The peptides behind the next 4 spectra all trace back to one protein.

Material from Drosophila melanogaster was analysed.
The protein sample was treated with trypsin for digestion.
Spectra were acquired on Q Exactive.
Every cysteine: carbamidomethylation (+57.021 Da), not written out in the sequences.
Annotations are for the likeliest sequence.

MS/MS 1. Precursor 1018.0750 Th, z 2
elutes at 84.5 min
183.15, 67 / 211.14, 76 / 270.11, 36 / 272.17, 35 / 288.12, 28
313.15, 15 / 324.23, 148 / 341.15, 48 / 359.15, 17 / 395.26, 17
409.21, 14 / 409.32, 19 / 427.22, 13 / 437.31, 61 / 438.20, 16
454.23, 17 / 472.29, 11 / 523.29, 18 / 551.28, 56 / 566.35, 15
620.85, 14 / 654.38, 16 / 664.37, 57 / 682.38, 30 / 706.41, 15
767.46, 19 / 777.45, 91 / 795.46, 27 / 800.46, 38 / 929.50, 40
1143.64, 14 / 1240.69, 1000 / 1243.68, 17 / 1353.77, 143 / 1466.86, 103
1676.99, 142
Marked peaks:
  183.15 int PI-CO
  211.14 int PI
  270.11 b3-H2O+
  272.17 y2+
  288.12 b3+
  324.23 int PIL
  341.15 b4-H2O+
  359.15 b4+
  395.26 int APIL
  437.31 int PILL
  438.20 b5-H2O+
  472.29 y4+
  551.28 b6-H2O+
  620.85 y11++
  654.38 a7+
  664.37 b7-H2O+
  682.38 b7+
  767.46 a8+
  777.45 b8-H2O+
  795.46 b8+
  800.46 y7+
  929.50 y8+
  1143.64 y10+
  1240.69 y11+
  1353.77 y12+
  1466.86 y13+
  1676.99 y15+
Peptide: EGTAPILLPTLETQVSLPR [0.99]

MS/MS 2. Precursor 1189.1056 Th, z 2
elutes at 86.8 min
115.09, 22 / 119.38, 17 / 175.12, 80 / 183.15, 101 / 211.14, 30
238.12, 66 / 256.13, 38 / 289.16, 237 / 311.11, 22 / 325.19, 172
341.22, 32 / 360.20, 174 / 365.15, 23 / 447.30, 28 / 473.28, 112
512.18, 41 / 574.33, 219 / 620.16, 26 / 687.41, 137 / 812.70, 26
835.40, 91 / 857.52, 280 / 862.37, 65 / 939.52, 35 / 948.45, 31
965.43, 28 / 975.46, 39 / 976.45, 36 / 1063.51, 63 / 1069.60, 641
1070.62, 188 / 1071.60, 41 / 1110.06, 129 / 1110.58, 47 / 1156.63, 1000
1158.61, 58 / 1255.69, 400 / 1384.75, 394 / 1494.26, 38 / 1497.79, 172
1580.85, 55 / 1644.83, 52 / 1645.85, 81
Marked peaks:
  175.12 y1+
  183.15 int PI-CO
  211.14 int PI
  238.12 b3-H2O+
  256.13 b3+
  289.16 y3+
  311.11 int YM(ox)
  325.19 int PIN
  360.20 y4+
  365.15 int NSY
  473.28 y5+
  512.18 int NSYM(ox)
  574.33 y6+
  687.41 y7+
  857.52 y9+
  862.37 b8-H2O+
  975.46 b9-H2O+
  976.45 b9-NH3+
  1069.60 y11+
  1110.06 y21++
  1156.63 y12+
  1255.69 y13+
  1384.75 y14+
  1580.85 y16-CH4SO+
Peptide: GTPINSYM(ox)IEVSPDGLITLAGGR [0.99]

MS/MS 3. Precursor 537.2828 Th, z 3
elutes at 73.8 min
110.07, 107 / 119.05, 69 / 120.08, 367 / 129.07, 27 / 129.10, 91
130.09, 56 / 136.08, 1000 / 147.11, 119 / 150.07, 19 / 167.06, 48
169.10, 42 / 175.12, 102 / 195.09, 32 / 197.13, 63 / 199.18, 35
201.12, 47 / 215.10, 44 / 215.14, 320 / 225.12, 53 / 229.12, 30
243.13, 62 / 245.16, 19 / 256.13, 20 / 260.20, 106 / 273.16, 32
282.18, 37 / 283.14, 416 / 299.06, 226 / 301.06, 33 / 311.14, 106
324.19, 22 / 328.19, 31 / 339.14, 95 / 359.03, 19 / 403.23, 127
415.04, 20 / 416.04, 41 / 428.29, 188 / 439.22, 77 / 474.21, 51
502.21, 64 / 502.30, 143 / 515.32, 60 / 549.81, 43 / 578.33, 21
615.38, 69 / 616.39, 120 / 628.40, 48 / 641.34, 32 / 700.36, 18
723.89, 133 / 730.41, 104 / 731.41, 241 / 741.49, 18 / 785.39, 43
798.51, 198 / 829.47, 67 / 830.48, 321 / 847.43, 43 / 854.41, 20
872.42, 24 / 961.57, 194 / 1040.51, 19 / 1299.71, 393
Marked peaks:
  110.07 immonium H
  120.08 immonium F
  129.10 y1-H2O+
  130.09 y1-NH3+
  136.08 immonium Y
  147.11 y1+
  169.10 int PA
  195.09 int GH
  201.12 int LS
  256.13 int SPA
  260.20 y2+
  282.18 int PAL
  283.14 a2+
  339.14 int GSGH
  428.29 y4+
  515.32 y5+
  549.81 y10++
  578.33 y11++
  628.40 y6+
  641.34 y13-H2O++
  723.89 y14++
  741.49 y7+
  798.51 y8+
  961.57 y9+
  1299.71 y13+
Peptide: YFGSGHYGLLSPALK [0.99]
Probably co-isolated: EIVDLVLDR, 2+, precursor 536.31. Ions: y1+ 175.12, b2+ 243.13, y3+ 403.23, y4+ 502.30, y5+ 615.38, y6+ 730.41

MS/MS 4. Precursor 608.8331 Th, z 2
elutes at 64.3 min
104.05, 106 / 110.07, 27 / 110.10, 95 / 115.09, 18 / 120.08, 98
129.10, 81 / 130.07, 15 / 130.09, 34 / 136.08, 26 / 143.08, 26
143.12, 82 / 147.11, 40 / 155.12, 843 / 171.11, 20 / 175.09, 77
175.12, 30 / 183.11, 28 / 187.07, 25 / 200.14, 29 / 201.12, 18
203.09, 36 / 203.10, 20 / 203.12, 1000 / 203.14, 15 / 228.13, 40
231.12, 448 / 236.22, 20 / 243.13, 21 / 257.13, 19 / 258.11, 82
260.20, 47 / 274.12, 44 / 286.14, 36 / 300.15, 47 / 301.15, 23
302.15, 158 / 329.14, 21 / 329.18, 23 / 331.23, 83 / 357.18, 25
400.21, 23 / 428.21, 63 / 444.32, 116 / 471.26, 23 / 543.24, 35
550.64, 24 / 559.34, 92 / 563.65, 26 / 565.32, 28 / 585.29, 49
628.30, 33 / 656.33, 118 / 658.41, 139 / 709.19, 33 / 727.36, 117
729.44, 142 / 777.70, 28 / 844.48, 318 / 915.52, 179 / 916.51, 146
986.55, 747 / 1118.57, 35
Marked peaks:
  104.05 immonium M
  115.09 int AA-CO
  129.10 y1-H2O+
  130.09 y1-NH3+
  143.08 int AA
  143.12 int AV-CO
  147.11 y1+
  171.11 int AV
  175.09 int MA-CO
  187.07 int AD
  203.09 int MA
  203.12 a2+
  231.12 b2+
  258.11 int AAD
  260.20 y2+
  274.12 int MAA
  286.14 int DAV
  300.15 int DLA
  302.15 b3+
  329.14 int AADA
  331.23 y3+
  357.18 int ADAV
  444.32 y4+
  559.34 y5+
  658.41 y6+
  729.44 y7+
  844.48 y8+
  915.52 y9+
  986.55 y10+
Peptide: VMAADAVDLAIK [0.99]

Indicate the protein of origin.
Glycerol-3-phosphate dehydrogenase (Gpo3, Q8MR87).

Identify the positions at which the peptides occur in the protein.
EGTAPILLPTLETQVSLPR (292-310), YFGSGHYGLLSPALK (311-325), GTPINSYMIEVSPDGLITLAGGR (412-434), VMAADAVDLAIK (440-451).

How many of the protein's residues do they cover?
69 of 672 residues, which is 10%.